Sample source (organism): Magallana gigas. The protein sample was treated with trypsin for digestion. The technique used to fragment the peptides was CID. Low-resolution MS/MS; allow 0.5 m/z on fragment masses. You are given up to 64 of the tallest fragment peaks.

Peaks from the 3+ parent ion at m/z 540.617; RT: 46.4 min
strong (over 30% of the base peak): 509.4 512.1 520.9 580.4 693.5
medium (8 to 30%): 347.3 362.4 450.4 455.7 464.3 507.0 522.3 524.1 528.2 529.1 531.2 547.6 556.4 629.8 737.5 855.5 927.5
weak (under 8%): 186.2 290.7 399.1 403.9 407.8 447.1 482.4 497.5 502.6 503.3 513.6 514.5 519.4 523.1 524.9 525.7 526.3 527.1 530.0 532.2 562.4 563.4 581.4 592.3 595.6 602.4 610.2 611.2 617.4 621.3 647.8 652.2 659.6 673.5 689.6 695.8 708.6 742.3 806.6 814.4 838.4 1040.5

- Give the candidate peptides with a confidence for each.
    GKLDGNNDLIAFSQK	0.99

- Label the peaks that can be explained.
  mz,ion
186.2,b2
290.7,y5²⁺
347.3,y6²⁺
362.4,y3
403.9,y7²⁺
407.8,b8²⁺
464.3,b9²⁺
509.4,y4
512.1,b10-H2O²⁺
520.9,b10²⁺
547.6,b11-H2O²⁺
556.4,b11²⁺
562.4,y5-H2O
563.4,y5-NH3
580.4,y5
581.4,y5 iso1
629.8,b12²⁺
673.5,b13²⁺
693.5,y6
737.5,b14²⁺
806.6,y7
814.4,b8
927.5,b9
1040.5,b10

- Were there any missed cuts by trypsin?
  Missed after K2; count 1.

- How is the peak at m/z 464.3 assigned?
  It is b9²⁺ at m/z 464.3: the first 9 residues (GKLDGNNDL), charge 2+.

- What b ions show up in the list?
  b2, b8, b9, b10, b11, b12, b13 and b14.